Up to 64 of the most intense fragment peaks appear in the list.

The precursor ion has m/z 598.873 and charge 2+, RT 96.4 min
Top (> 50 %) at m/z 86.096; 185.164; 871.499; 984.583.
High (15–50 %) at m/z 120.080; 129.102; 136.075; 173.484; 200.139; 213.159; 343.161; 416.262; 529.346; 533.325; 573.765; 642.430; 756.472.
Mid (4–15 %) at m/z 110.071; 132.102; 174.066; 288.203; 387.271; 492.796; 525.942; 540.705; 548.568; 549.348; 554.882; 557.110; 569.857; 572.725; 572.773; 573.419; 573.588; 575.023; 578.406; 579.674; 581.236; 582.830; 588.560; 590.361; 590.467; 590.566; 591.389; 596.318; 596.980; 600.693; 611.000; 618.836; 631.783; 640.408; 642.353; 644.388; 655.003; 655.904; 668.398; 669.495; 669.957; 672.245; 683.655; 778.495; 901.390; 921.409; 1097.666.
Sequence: VLLDNILQRI, probability 99%
Calculated mass: 1195.7289 Da
Matched intensity: 51%
Bonds covered: 9 of 9
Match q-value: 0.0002
Protein: Alpha-1,6-mannosylglycoprotein 6-beta-N-acetylglucosaminyltransferase A (MGAT5, Q09328)
Organism: Homo sapiens
Observed mass: 1195.731 Da
Fragment matches:
- 132.102: y1 +I
- 288.203: y2 +R
- 416.262: y3 +Q
- 529.346: y4 +L
- 642.430: y5 +I
- 756.472: y6 +N
- 871.499: y7 +D
- 984.583: y8 +L
- 492.796: y8 2+
- 1097.666: y9 +L
- 213.159: b2 +VL
- 668.398: b6
- 533.325: b9 2+ +LQR
- 185.164: a2
- 640.408: a6
- 590.361: precursor-NH3 2+
- 343.161: internal LDN
- 86.096: Imm-L/I

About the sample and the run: The material is from Homo sapiens. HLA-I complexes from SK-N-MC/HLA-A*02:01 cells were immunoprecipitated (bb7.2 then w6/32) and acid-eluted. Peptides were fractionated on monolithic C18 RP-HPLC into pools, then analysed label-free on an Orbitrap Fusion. Experimental condition: run type: fraction series; strain: SK-N-MC expressing HLA-A*02:01; material: cells; health: Ewing sarcoma; treatment: interferon gamma; dose: 100 IU/mL; time: 24 h; extract: HLA class I peptides (bb7.2 immunoprecipitation); fraction: 4. Was there a digestion step? No, the peptides were measured without protease treatment. The measurements used Orbitrap Fusion as the mass spectrometer and HCD for fragmentation.